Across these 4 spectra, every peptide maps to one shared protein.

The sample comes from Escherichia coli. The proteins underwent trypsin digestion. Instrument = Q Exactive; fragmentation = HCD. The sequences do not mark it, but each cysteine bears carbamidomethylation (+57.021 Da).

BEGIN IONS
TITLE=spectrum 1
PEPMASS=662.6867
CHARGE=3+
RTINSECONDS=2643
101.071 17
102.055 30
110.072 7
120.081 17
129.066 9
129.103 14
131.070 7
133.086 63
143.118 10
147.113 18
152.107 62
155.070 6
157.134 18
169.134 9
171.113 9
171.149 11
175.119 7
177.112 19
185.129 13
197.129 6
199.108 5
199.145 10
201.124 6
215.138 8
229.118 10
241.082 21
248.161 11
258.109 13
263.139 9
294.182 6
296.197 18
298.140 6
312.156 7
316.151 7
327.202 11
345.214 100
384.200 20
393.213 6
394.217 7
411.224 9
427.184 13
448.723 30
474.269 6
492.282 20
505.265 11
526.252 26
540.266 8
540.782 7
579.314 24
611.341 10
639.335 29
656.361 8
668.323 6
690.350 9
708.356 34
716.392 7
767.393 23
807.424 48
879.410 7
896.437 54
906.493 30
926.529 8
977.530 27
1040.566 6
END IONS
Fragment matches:
101.071 immonium Q
102.055 immonium E
120.081 immonium F
129.103 y1-H2O
143.118 int(AV-CO)
147.113 y1
157.134 int(LA-CO)
171.113 int(AV)
171.149 int(VV-CO)
185.129 int(LA)
199.108 int(PT)
199.145 int(VV)
201.124 int(DL-CO)
229.118 int(DL)
248.161 y2
258.109 int(QE)
296.197 b2
298.140 int(VES-H2O)
312.156 int(K[Crotonyl]D)
316.151 int(VES)
327.202 y3-H2O
345.214 y3
384.200 b6 2+
393.213 b3-H2O
411.224 b3
427.184 int(K[Crotonyl]DD)
448.723 b7 2+
474.269 y4-H2O
492.282 y4
505.265 b8 2+
526.252 b4
540.266 int(K[Crotonyl]DDL)
540.782 b9 2+
579.314 y5
611.341 a5
639.335 b5
690.350 y6-H2O
708.356 y6
767.393 b6
807.424 y7
879.410 b7-NH3
896.437 b7
906.493 y8
977.530 y9
Best hit: VK[Crotonyl]DDLQELAVVESFPTK
Probability correct: 0.99

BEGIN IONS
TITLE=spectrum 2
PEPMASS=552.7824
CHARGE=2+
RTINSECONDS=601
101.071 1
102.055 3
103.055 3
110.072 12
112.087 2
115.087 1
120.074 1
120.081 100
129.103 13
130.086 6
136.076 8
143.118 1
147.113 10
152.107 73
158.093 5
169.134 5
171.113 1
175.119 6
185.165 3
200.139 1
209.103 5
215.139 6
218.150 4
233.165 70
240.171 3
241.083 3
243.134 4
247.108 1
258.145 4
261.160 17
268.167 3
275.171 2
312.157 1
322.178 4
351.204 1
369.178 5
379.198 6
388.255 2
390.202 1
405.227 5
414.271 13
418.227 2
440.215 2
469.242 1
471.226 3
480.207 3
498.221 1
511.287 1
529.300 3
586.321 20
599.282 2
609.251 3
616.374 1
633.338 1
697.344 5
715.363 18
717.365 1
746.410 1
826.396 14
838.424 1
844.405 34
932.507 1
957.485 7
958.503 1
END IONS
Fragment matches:
102.055 immonium E
120.081 immonium F
129.103 y1-H2O
130.086 y1-NH3
147.113 y1
200.139 y2-H2O
215.139 int(LE-CO)
218.150 y2
233.165 a2
240.171 int(K[Crotonyl]A-CO)
243.134 int(LE)
261.160 b2
268.167 int(K[Crotonyl]A)
312.157 int(DK[Crotonyl])
369.178 int(GDK[Crotonyl])
390.202 b3
414.271 y3
440.215 int(GDK[Crotonyl]A)
498.221 int(EGDK[Crotonyl])
511.287 y4-H2O
529.300 y4
586.321 y5
715.363 y6
826.396 y7-H2O
844.405 y7
957.485 y8
Best hit: FLEEGDK[Crotonyl]AK
Probability correct: 0.99

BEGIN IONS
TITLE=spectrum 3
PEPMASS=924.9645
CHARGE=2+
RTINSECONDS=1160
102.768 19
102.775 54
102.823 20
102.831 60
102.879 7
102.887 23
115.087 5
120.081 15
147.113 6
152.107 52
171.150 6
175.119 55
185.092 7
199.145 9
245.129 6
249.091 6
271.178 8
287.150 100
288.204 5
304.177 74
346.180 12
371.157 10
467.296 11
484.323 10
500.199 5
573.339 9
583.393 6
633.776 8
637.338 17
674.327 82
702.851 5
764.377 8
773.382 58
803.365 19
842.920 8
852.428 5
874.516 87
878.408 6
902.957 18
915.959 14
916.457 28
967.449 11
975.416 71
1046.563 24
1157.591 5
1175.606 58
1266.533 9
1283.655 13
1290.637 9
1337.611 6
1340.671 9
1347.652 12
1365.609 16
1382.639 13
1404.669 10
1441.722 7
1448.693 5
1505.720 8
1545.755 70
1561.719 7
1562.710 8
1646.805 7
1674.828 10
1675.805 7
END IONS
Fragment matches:
120.081 immonium F
175.119 y1
271.178 y2-NH3
287.150 b2-NH3
288.204 y2
304.177 b2
371.157 int(PGTD)
467.296 y3-NH3
484.323 y3
500.199 int(PGTDE)
583.393 y4
633.776 b11 2+
674.327 b6
764.377 y13-H2O 2+
773.382 y13 2+
803.365 b7
842.920 y14-NH3 2+
874.516 y6
915.959 prec-H2O 2+
916.457 prec-NH3 2+
975.416 b9
1046.563 y8
1157.591 y9-H2O
1175.606 y9
1266.533 b11
1290.637 y10
1337.611 a12
1365.609 b12
1448.693 y12
1545.755 y13
1561.719 b13
1562.710 b13 13C
Best hit: FRPGTDEGDYQVK[Crotonyl]LR
Probability correct: 0.99

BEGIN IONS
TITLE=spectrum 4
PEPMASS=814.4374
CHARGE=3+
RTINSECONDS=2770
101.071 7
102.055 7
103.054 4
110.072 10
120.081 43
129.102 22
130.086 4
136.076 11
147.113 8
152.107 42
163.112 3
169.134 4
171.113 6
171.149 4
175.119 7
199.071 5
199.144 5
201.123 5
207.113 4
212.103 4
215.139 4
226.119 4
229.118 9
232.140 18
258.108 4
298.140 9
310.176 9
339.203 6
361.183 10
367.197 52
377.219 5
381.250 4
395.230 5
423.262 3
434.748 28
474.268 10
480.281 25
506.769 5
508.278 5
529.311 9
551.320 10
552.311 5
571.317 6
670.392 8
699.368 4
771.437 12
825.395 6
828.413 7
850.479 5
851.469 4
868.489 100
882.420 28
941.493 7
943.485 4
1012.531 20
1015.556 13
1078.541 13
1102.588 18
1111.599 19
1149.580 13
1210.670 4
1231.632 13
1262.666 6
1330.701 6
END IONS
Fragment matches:
101.071 immonium Q
102.055 immonium E
120.081 immonium F
171.113 int(AV)
171.149 int(VV-CO)
175.119 y1
199.144 int(VV)
201.123 int(DL-CO)
229.118 int(DL)
232.140 y2
258.108 int(QE)
361.183 y3
377.219 y6-H2O 2+
395.230 int(PTK[Crotonyl])
434.748 y7 2+
474.268 y4
506.769 b9 2+
508.278 y8 2+
670.392 y5
699.368 b6
771.437 y6
828.413 b7
850.479 y7-H2O
851.469 y7-NH3
868.489 y7
941.493 b8
1012.531 b9
1015.556 y8
1102.588 y9
1111.599 b10
1210.670 b11
1231.632 y10
1330.701 y11
Best hit: VKDDLQELAVVESFPTK[Crotonyl]IEGR
Probability correct: 0.99

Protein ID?
Translation initiation factor IF-3 (infC, P0A709).

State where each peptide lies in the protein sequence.
FRPGTDEGDYQVKLR (98-112), FLEEGDKAK (117-125), VKDDLQELAVVESFPTK (148-164), VKDDLQELAVVESFPTKIEGR (148-168).

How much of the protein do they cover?
Coverage: 45 of 180 residues, 25%.